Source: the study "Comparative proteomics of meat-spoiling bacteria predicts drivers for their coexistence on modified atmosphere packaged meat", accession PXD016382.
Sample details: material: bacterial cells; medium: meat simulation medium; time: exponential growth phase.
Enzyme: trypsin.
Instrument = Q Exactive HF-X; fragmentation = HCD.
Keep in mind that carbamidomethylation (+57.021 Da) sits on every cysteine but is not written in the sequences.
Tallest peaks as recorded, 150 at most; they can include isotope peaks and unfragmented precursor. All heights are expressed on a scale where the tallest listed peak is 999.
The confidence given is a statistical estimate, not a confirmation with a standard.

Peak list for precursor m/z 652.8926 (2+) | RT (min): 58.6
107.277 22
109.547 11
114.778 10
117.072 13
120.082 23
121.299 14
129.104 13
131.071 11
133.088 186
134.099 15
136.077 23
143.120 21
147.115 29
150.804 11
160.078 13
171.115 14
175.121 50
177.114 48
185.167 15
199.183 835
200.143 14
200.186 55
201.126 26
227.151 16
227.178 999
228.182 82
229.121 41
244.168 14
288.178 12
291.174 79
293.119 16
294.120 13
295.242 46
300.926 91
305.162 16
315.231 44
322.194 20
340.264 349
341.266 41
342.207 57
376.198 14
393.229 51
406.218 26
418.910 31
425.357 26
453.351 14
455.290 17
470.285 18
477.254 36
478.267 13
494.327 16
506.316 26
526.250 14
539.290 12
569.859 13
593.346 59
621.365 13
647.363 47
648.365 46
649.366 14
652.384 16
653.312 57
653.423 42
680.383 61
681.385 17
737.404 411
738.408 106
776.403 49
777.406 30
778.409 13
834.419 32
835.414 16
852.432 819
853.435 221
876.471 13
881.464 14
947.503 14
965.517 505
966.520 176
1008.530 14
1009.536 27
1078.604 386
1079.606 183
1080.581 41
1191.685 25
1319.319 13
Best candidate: LLLIDGSSIAFR - 0.99
Mods: none
Mass error: +15.8 ppm
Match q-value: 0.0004
Observed mass: 1303.771 Da
Order taken from the database: none
Peak assignments: 175.121 y1+ | 322.194 y2+ | 393.229 y3+ | 506.316 y4+ | 593.346 y5+ | 680.383 y6+ | 737.404 y7+ | 852.432 y8+ | 965.517 y9+ | 1078.604 y10+ | 1191.685 y11+ | 227.178 b2+ | 340.264 b3+ | 453.351 b4+ | 305.162 y2-NH3+ | 834.419 y8-H2O+ | 947.503 y9-H2O+ | 199.183 a2+ | 425.357 a4+ | 201.126 SI internal | 229.121 ID internal | 342.207 LID internal | 455.290 LLID internal | 120.082 immonium F | 200.186 a2+ isotope | 228.182 b2+ isotope | 341.266 b3+ isotope | 681.385 y6+ isotope | 738.408 y7+ isotope | 853.435 y8+ isotope | 966.520 y9+ isotope | 1079.606 y10+ isotope
Likely also present: SMIGHLLGAAGAVEGIACVK (3+, m/z 652.02): 147.115 y1+ | 406.218 y3+ | 477.254 y4+ | 526.250 b5+ | 647.363 y6+ | 776.403 y7+